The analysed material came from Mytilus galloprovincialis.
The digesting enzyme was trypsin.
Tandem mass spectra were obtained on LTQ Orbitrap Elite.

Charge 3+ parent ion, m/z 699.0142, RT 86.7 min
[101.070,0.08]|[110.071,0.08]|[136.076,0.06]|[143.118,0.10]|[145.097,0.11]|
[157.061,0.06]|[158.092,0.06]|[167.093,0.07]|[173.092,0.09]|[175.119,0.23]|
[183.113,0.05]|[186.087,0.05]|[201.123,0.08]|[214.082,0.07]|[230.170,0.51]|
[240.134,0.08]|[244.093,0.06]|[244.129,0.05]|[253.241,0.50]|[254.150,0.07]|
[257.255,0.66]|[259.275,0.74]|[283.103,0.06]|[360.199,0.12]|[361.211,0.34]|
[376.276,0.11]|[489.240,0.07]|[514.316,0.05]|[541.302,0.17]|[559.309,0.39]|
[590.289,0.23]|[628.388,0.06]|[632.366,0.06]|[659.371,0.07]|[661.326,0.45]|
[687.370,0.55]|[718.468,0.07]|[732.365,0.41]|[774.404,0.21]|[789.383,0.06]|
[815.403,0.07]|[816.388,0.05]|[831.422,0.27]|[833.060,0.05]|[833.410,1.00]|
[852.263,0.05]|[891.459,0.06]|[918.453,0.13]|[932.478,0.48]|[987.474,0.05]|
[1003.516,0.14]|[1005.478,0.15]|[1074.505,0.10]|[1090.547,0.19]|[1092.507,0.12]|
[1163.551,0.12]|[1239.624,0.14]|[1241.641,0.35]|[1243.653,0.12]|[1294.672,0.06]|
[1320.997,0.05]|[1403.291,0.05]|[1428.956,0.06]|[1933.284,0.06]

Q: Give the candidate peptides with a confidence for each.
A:
1. [+229.1629]-MPTQSGSSSAVTAATENAR - very high

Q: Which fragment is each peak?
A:
y1	175.12
y3	360.20
y4	489.24
y5	590.29
y6	661.33
y7	732.37
y8	833.41
y9	932.48
y10	1003.52
y11	1090.55
b1	361.21
b3	559.31
b4	687.37
b5	774.40
b6	831.42
b7	918.45
b8	1005.48
b10	1163.55
y1-NH3	158.09
y8-H2O	815.40
y8-NH3	816.39
b3-H2O	541.30
b8-H2O	987.47
b9-H2O	1074.51
a4	659.37
internal-TA-CO	145.10
internal-TA	173.09
internal-VT-H2O	183.11
internal-NA	186.09
internal-VT	201.12
internal-EN	244.09
internal-TAA	244.13
immonium Q	101.07
whole tag	230.17

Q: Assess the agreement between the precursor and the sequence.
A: m/z calculated: 699.0144. Resulting error: -0.3 ppm.